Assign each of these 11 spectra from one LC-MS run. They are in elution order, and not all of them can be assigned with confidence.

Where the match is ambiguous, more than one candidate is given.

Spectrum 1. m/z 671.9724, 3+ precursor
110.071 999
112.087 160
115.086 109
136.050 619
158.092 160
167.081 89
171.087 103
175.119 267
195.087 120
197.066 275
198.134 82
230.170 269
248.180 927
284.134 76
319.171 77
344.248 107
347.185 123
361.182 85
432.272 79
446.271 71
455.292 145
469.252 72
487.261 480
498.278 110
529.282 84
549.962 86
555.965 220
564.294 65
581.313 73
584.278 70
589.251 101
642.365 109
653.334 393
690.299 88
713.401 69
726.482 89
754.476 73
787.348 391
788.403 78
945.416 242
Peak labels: y1 (175.12); b4^2 (361.18); y1-NH3 (158.09); y6-H3PO4 (589.25); y7-H3PO4 (690.30); y8-H3PO4 (787.35); y10-H3PO4 (945.42); b2-H3PO4 (455.29); imm(H) (110.07); imm(R-NH3) (112.09); tag ion (230.17)
Proposed peptide: [TMT6plex]-RS[Phospho]PALHGTPTAGC[Carbamidomethyl]GS[Phospho]R
ID confidence: 0.25
Alternatives: [TMT6plex]-RSPALHGT[Phospho]PT[Phospho]AGC[Carbamidomethyl]GSR (prob. 0.25); [TMT6plex]-RS[Phospho]PALHGTPT[Phospho]AGC[Carbamidomethyl]GSR (prob. 0.25); [TMT6plex]-RSPALHGT[Phospho]PTAGC[Carbamidomethyl]GS[Phospho]R (prob. 0.15)
Source protein: Structure-specific endonuclease subunit SLX4 (SLX4, Q8IY92)

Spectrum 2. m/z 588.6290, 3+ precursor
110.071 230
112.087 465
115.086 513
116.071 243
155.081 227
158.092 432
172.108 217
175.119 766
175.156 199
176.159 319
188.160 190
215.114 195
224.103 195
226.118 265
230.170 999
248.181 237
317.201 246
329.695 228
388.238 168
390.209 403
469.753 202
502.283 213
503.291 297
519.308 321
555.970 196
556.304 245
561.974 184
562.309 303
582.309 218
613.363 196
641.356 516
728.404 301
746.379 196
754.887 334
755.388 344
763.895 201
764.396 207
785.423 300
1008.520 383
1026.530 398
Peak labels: y1 (175.12); y4 (390.21); y5 (503.29); y7 (728.40); y8 (785.42); b1 (317.20); b2 (388.24); b4 (502.28); b5^2 (329.70); y1-NH3 (158.09); y2-NH3 (215.11); y11-H3PO4 (1008.52); b5-NH3 (641.36); b9-H3PO4^2 (469.75); b11-H3PO4^2 (582.31); p-H3PO4^3 (555.97); internal PG (155.08); internal PQ (226.12); imm(R-NH3) (112.09); tag ion (230.17); p-H3PO4^3 M+1 (556.30)
Proposed peptide: [TMT6plex]-SAGGRPGS[Phospho]GPQLGTGR
ID confidence: 0.99
Alternatives: -
Error: -1.5 ppm; Source protein: PDZ domain-containing protein GIPC1 (GIPC1, O14908); Order not fixed by the main ion series: P6-S8, P10-Q11, G13-G15

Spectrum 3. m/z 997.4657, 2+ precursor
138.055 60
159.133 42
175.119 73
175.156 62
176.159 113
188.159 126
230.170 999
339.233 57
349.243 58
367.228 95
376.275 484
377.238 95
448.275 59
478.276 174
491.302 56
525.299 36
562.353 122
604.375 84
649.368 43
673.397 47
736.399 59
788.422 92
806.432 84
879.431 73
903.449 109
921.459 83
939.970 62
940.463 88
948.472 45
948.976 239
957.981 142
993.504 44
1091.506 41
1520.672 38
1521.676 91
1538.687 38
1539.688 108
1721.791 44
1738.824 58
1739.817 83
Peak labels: y1 (376.28); y2 (491.30); y4 (649.37); y5 (736.40); y7 (993.50); b1 (377.24); b2 (448.28); b3 (604.38); y8-NH3 (1091.51); b4-H3PO4 (673.40); b5-H3PO4 (788.42); b6-H3PO4 (903.45); b12-H3PO4 (1520.67); a1 (349.24); p-H3PO4^2 (948.47); tag ion (230.17)
Proposed peptide: [TMT6plex]-FARS[Phospho]DDEQSSADK[TMT6plex]
ID confidence: 0.90
Alternatives: [TMT6plex]-FARSDDEQS[Phospho]SADK[TMT6plex] (prob. 0.05)
Error: -1.4 ppm; Source protein: Aryl hydrocarbon receptor nuclear translocator (ARNT, P27540); Order not fixed by the main ion series: S4-D6, E7-Q8, S10-A11

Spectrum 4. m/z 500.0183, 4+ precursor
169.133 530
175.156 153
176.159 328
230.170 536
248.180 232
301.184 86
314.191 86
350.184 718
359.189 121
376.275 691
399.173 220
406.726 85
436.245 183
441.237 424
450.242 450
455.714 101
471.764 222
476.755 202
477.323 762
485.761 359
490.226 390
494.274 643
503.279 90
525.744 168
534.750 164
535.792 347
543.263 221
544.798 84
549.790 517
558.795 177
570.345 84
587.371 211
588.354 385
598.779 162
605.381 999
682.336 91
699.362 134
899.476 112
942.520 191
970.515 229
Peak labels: y1 (376.28); y2 (477.32); y3 (605.38); b4^2 (399.17); b5^2 (455.71); b7^2 (534.75); b8^2 (598.78); y3-H2O (587.37); y3-NH3 (588.35); b4-H3PO4 (699.36); b4-H3PO4^2 (350.18); b5-H3PO4^2 (406.73); b6-H3PO4 (899.48); b6-H3PO4^2 (450.24); b6-H2O^2 (490.23); b7-H3PO4 (970.52); b7-H3PO4^2 (485.76); b7-H2O^2 (525.74); b8-H3PO4^2 (549.79); tag ion (230.17)
Proposed peptide: [TMT6plex]-S[Phospho]REDLSAQPVQTK[TMT6plex]
ID confidence: 0.99
Alternatives: -
Error: +2.2 ppm; Source protein: Tight junction protein 1 (TJP1, Q07157); Order not fixed by the main ion series: S1-D4, S6-A7, P9-V10

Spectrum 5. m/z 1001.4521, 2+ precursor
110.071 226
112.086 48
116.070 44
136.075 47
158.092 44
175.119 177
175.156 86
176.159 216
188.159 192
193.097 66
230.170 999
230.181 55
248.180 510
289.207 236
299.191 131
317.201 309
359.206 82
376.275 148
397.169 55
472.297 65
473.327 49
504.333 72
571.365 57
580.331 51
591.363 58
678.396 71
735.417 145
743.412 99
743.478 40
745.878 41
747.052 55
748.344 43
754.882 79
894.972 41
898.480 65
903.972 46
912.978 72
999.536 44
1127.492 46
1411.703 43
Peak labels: y1 (376.28); y2 (504.33); y3 (591.36); y4 (678.40); y5 (735.42); y6 (898.48); y7 (999.54); b1 (397.17); b4-H3PO4 (580.33); imm(Y) (136.08); tag ion (230.17)
Proposed peptide: [TMT6plex]-S[Phospho]PPSTGS[Phospho]TYGSSQK[TMT6plex]
ID confidence: 0.30
Alternatives: [TMT6plex]-S[Phospho]PPST[Phospho]GSTYGSSQK[TMT6plex] (prob. 0.25); [TMT6plex]-SPPS[Phospho]TGS[Phospho]TYGSSQK[TMT6plex] (prob. 0.15); [TMT6plex]-SPPS[Phospho]T[Phospho]GSTYGSSQK[TMT6plex] (prob. 0.15); none of these (prob. 0.15)
Source protein: Thyroid hormone receptor-associated protein 3 (THRAP3, Q9Y2W1)

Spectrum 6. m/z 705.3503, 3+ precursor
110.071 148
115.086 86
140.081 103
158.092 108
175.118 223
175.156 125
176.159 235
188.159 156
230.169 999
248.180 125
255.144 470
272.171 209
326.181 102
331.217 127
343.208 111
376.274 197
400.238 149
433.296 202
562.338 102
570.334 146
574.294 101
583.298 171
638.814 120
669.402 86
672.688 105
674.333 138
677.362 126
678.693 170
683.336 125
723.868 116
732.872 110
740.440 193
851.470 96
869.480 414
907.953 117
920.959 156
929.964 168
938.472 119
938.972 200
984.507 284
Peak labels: y1 (175.12); y2 (272.17); y3 (343.21); y5 (570.33); y6 (669.40); y7 (740.44); y8 (869.48); y9 (984.51); b1 (331.22); y1-NH3 (158.09); y2-NH3 (255.14); y3-NH3 (326.18); y8-H2O (851.47); b2-H3PO4 (400.24); b6-H3PO4^2 (574.29); b7-H3PO4^2 (638.81); b8-H3PO4^2 (674.33); b9-H3PO4^2 (723.87); p-H3PO4^3 (672.69); tag ion (230.17)
Proposed peptide: [TMT6plex]-TS[Phospho]C[Carbamidomethyl]K[TMT6plex]DDEAVVQAPR
ID confidence: 0.95
Alternatives: -
Error: +0.5 ppm; Source protein: Nuclear pore complex protein Nup214 (NUP214, P35658); Order not fixed by the main ion series: S2-D5, V10-Q11

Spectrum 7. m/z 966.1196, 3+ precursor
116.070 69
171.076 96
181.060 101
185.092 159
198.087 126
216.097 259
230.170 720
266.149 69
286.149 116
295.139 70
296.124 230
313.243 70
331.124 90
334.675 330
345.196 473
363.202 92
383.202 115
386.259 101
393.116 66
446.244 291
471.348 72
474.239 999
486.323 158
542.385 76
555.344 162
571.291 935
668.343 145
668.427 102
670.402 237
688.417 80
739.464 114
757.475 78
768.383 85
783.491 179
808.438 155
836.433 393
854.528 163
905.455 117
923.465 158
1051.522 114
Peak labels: y1 (116.07); y4 (768.38); b1 (345.20); b2 (474.24); b3 (571.29); b4 (668.34); b6 (836.43); b7 (923.47); b8 (1051.52); y2-H3PO4 (185.09); y3-H2O (393.12); y4-H3PO4 (670.40); y5-H3PO4 (783.49); y6-H3PO4 (854.53); b7-H2O (905.46); a2 (446.24); a6 (808.44); internal SQ-H2O (198.09); internal SQ (216.10); internal PPA (266.15); internal SQD (331.12); internal PPPA (363.20); internal LK[TMT6plex] (471.35); internal K[TMT6plex]Q (486.32); internal ALK[TMT6plex] (542.39); tag ion (230.17)
Proposed peptide: [TMT6plex]-DEPPPASQSTSQDC[Carbamidomethyl]SQALK[TMT6plex]QS[Phospho]P
ID confidence: 0.99
Alternatives: -
Error: +0.2 ppm; Source protein: Transport and Golgi organization protein 1 homolog (MIA3, Q5JRA6); Order not fixed by the main ion series: P5-A6, S9-L18, K19-S21

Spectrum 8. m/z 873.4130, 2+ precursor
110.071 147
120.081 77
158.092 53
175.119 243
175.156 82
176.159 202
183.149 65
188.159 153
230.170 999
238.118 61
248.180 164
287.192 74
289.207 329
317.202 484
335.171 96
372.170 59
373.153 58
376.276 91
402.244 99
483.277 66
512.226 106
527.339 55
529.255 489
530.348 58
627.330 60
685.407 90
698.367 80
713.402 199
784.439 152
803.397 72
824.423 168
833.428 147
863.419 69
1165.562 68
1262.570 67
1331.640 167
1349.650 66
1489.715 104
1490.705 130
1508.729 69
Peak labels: y1 (175.12); y3 (402.24); y7 (803.40); y11 (1165.56); b1 (317.20); y1-NH3 (158.09); y13-H3PO4 (1331.64); b3-H3PO4 (483.28); b5-H3PO4 (627.33); b6-H3PO4 (698.37); a1 (289.21); p-H3PO4^2 (824.42); imm(F) (120.08); tag ion (230.17)
Proposed peptide: [TMT6plex]-SPS[Phospho]GSAFGSQENLR
ID confidence: 0.80
Alternatives: [TMT6plex]-S[Phospho]PSGSAFGSQENLR (prob. 0.05); none of these (prob. 0.15)
Source protein: Dedicator of cytokinesis protein 7 (DOCK7, Q96N67)

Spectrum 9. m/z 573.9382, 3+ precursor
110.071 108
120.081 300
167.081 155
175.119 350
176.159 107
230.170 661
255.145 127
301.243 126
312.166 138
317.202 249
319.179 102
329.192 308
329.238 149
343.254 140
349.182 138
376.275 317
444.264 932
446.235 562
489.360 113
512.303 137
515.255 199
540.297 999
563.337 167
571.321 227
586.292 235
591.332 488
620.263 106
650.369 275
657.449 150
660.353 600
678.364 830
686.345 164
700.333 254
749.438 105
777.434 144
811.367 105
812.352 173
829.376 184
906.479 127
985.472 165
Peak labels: y1 (175.12); y3 (329.19); y5 (571.32); y6 (686.35); y9 (985.47); b1 (317.20); y2-NH3 (255.15); y3-NH3 (312.17); b4-H3PO4 (540.30); b4-H2O (620.26); tag ion (230.17)
Proposed peptide: [TMT6plex]-SPS[Phospho]GPPAMDLEGPR
ID confidence: 0.85
Alternatives: [TMT6plex]-S[Phospho]PSGPPAMDLEGPR (prob. 0.10)
Error: +1.5 ppm; Source protein: Amyloid-beta A4 precursor protein-binding family A member 3 (APBA3, O96018); Order not fixed by the main ion series: P2-P5, P6-M8, L10-E11, G12-P13

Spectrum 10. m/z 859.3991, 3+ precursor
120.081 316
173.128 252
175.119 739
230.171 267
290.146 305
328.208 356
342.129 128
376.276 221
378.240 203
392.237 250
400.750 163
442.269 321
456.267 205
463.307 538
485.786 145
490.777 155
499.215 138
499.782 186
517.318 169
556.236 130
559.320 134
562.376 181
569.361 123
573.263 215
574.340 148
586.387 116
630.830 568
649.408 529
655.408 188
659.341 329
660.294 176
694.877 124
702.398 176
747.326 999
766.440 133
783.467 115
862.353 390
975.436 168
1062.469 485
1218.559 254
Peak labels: y1 (175.12); y2 (290.15); y5 (573.26); y6 (660.29); y7 (747.33); y8 (862.35); y9 (975.44); y10 (1062.47); y12 (1218.56); b3 (586.39); y4-NH3 (499.22); y5-NH3 (556.24); b3-NH3 (569.36); b4-H3PO4 (655.41); b4-H3PO4^2 (328.21); b5-H3PO4 (783.47); b5-H3PO4^2 (392.24); b6-H3PO4^2 (456.27); b7-H3PO4^2 (499.78); b9-H3PO4^2 (630.83); b10-H3PO4^2 (659.34); internal PED (342.13); imm(F) (120.08); tag ion (230.17)
Proposed peptide: [TMT6plex]-RTVS[Phospho]QQSFDGVSLDSSGPEDR
ID confidence: 0.99
Alternatives: -
Error: +0.0 ppm; Source protein: Bridge-like lipid transfer protein family member 3A (BLTP3A, Q6BDS2); Order not fixed by the main ion series: R1-V3, S4-D9, G10-V11, G17-E19

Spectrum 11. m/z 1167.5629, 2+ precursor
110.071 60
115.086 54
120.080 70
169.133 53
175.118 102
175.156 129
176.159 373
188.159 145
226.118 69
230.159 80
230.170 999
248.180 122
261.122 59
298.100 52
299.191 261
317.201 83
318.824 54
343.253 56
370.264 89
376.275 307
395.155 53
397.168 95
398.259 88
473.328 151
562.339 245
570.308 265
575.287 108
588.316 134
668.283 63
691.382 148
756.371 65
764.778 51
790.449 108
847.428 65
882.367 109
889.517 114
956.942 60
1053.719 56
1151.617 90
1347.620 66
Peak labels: y1 (376.28); y3 (562.34); y4 (691.38); y5 (790.45); y6 (889.52); y8 (1151.62); b1 (397.17); b4 (668.28); b2-H3PO4 (398.26); b4-H3PO4 (570.31); b6-H3PO4 (756.37); b11-H3PO4 (1347.62); imm(F) (120.08); tag ion (230.17)
Proposed peptide: [TMT6plex]-S[Phospho]VGDGETVEFDVVEGEK[TMT6plex]
ID confidence: 0.99
Alternatives: -
Error: +1.3 ppm; Order not fixed by the main ion series: V2-D4, G5-E9, F10-D11, G15-E16

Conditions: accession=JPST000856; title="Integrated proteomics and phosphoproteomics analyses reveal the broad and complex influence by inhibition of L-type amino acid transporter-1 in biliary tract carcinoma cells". Species: Homo sapiens. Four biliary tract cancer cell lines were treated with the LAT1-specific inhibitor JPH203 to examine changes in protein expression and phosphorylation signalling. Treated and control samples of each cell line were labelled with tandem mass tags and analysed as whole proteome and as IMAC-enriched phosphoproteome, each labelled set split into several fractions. Cells treated with JPH203 for 1 day; proteins digested, TMT-labelled, phosphopeptides enriched by immobilized metal affinity chromatography (IMAC) or whole proteome analysed; fractionated; LC-MS/MS on Q Exactive with MS2-based TMT quantitation. Sample conditions: strain: KKU-100; material: biliary tract cancer cells; extract: IMAC phosphopeptide enrichment. Digestion enzyme: trypsin. The peptides were measured on Q Exactive.